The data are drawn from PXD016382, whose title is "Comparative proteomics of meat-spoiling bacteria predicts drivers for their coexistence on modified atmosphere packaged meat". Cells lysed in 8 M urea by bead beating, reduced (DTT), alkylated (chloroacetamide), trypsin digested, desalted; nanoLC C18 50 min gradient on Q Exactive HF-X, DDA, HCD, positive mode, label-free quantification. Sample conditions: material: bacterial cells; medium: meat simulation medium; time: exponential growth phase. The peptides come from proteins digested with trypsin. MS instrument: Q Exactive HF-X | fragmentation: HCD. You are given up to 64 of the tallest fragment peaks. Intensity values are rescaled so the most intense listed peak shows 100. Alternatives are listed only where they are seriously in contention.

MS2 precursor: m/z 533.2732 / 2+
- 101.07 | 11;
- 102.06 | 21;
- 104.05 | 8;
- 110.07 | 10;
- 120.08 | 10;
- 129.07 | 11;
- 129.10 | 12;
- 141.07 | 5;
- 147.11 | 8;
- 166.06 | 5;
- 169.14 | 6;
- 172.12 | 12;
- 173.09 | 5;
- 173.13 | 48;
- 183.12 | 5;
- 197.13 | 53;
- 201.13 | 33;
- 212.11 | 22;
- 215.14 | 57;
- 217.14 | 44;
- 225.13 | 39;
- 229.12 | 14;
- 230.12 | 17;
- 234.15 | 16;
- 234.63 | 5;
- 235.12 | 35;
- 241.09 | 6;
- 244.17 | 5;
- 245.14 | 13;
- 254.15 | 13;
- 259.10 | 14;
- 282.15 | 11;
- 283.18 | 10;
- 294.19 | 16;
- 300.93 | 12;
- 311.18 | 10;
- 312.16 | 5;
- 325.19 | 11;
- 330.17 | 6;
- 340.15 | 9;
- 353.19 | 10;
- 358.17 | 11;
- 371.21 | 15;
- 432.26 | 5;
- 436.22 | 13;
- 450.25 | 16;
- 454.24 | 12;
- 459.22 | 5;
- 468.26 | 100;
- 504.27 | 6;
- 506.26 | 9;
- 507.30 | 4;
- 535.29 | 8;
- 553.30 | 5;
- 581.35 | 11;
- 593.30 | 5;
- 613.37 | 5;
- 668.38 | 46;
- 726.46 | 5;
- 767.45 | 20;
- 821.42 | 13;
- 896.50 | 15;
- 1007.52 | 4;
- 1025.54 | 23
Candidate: MIVESPN[Deamidated]FK (prob. 65%)
Neutral mass: 1064.532 Da
Marked peaks:
- 101.07 | 11 "unassigned";
- 102.06 | 21 "imm(E)";
- 104.05 | 8 "imm(M)";
- 110.07 | 10 "unassigned";
- 120.08 | 10 "imm(F)";
- 129.07 | 11 "unassigned";
- 129.10 | 12 "y1-H2O";
- 141.07 | 5 "unassigned";
- 147.11 | 8 "y1";
- 166.06 | 5 "unassigned";
- 169.14 | 6 "unassigned";
- 172.12 | 12 "unassigned";
- 173.09 | 5 "unassigned";
- 173.13 | 48 "unassigned";
- 183.12 | 5 "unassigned";
- 197.13 | 53 "unassigned";
- 201.13 | 33 "unassigned";
- 212.11 | 22 "unassigned";
- 215.14 | 57 "unassigned";
- 217.14 | 44 "a2";
- 225.13 | 39 "unassigned";
- 229.12 | 14 "unassigned";
- 230.12 | 17 "unassigned";
- 234.15 | 16 "unassigned";
- 234.63 | 5 "unassigned";
- 235.12 | 35 "unassigned";
- 241.09 | 6 "unassigned";
- 244.17 | 5 "unassigned";
- 245.14 | 13 "b2";
- 254.15 | 13 "unassigned";
- 259.10 | 14 "unassigned";
- 282.15 | 11 "unassigned";
- 283.18 | 10 "unassigned";
- 294.19 | 16 "y2";
- 300.93 | 12 "unassigned";
- 311.18 | 10 "unassigned";
- 312.16 | 5 "unassigned";
- 325.19 | 11 "unassigned";
- 330.17 | 6 "unassigned";
- 340.15 | 9 "unassigned";
- 353.19 | 10 "unassigned";
- 358.17 | 11 "unassigned";
- 371.21 | 15 "unassigned";
- 432.26 | 5 "unassigned";
- 436.22 | 13 "unassigned";
- 450.25 | 16 "unassigned";
- 454.24 | 12 "unassigned";
- 459.22 | 5 "unassigned";
- 468.26 | 100 "unassigned";
- 504.27 | 6 "unassigned";
- 506.26 | 9 "y4";
- 507.30 | 4 "unassigned";
- 535.29 | 8 "unassigned";
- 553.30 | 5 "unassigned";
- 581.35 | 11 "unassigned";
- 593.30 | 5 "y5";
- 613.37 | 5 "unassigned";
- 668.38 | 46 "unassigned";
- 726.46 | 5 "unassigned";
- 767.45 | 20 "unassigned";
- 821.42 | 13 "y7";
- 896.50 | 15 "unassigned";
- 1007.52 | 4 "unassigned";
- 1025.54 | 23 "unassigned"